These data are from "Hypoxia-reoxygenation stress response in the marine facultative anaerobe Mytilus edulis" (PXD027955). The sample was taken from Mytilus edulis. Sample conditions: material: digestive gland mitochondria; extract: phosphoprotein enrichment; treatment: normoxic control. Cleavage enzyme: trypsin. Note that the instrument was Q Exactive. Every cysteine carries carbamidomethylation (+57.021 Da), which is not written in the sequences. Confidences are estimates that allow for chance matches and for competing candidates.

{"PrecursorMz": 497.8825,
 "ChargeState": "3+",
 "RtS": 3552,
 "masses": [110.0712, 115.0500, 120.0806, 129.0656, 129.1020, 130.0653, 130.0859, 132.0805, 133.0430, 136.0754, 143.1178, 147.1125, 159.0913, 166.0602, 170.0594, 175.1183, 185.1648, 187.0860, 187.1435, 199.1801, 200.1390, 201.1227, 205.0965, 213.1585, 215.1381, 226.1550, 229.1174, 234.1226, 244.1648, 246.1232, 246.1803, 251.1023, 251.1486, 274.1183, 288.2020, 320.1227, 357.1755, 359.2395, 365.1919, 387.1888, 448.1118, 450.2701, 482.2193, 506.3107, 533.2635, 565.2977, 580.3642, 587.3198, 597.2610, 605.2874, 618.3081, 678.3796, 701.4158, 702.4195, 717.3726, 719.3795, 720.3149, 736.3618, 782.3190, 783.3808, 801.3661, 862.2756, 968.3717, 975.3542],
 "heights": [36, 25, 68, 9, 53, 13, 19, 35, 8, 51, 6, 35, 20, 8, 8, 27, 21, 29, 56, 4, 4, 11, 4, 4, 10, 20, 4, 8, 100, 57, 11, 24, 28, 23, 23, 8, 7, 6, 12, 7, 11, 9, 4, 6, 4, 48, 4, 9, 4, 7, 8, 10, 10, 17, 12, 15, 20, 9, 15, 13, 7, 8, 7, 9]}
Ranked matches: {"SWLHNYCDGDPK": 0.90}
Molecular formula: C65H90N18O21S | Bonds covered: 5 of 11 | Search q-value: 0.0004 | From protein: Ethylmalonyl-CoA decarboxylase (MEDL_9186, A0A8S3QHA6) | Residues whose order the peaks leave open: S1-W2, L3-H4, N5-Y6, C7-D10
Marked peaks: 147.11 (y1), 244.16 (y2), 968.37 (y8), 274.12 (b2), 801.37 (b6), 129.10 (y1-H2O), 130.09 (y1-NH3), 226.16 (y2-H2O), 246.12 (a2), 365.19 (int LHN), 448.11 (int CDGD), 110.07 (imm. H), 133.04 (imm. C(cam)), 136.08 (imm. Y), 159.09 (imm. W)